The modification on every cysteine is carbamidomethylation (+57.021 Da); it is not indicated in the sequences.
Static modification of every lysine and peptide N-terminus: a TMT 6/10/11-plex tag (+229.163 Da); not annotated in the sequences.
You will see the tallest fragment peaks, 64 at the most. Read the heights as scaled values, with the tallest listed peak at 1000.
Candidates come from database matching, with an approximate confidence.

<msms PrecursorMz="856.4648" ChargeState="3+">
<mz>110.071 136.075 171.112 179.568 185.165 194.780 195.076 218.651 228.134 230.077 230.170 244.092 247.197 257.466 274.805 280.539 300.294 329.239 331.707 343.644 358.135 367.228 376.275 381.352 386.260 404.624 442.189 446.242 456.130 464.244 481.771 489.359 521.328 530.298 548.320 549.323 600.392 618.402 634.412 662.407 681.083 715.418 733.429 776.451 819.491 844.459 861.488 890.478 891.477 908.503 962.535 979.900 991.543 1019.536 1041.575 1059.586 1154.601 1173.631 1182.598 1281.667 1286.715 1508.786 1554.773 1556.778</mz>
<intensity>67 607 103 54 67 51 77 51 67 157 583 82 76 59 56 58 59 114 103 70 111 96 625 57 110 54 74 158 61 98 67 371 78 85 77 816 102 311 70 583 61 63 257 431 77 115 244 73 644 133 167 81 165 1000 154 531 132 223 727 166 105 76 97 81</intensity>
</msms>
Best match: VGYINDQYVLNPTQDELK
ID confidence: confident, 99%
PTMs: only the fixed ones
Molecular formula: C110[13C]8H185N25[15N]2O36
Precursor error: +1.6 ppm
Measured neutral mass: 2566.373 Da
Interpreted peaks: {"y1": 376.275, "y2": 489.359, "y3": 618.402, "y4": 733.429, "y5": 861.488, "y6": 962.535, "y6²⁺": 481.771, "y7": 1059.586, "y7²⁺": 530.298, "y8": 1173.631, "y9": 1286.715, "b1": 329.239, "b2": 386.260, "b3": 549.323, "b4": 662.407, "b5": 776.451, "b6": 891.477, "b7": 1019.536, "b8": 1182.598, "b9": 1281.667, "b11": 1508.786, "y3-H2O": 600.392, "y4-H2O": 715.418, "y5-NH3": 844.459, "y7-H2O": 1041.575, "a3": 521.328, "a4": 634.412, "a7": 991.543, "a8": 1154.601, "internal-IN": 228.134, "internal-ND": 230.077, "internal-DQ": 244.092, "internal-NDQ": 358.135, "immonium Y": 136.075, "whole tag": 230.170}

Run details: Cleavage enzyme: trypsin. MS used: Orbitrap Fusion Lumos.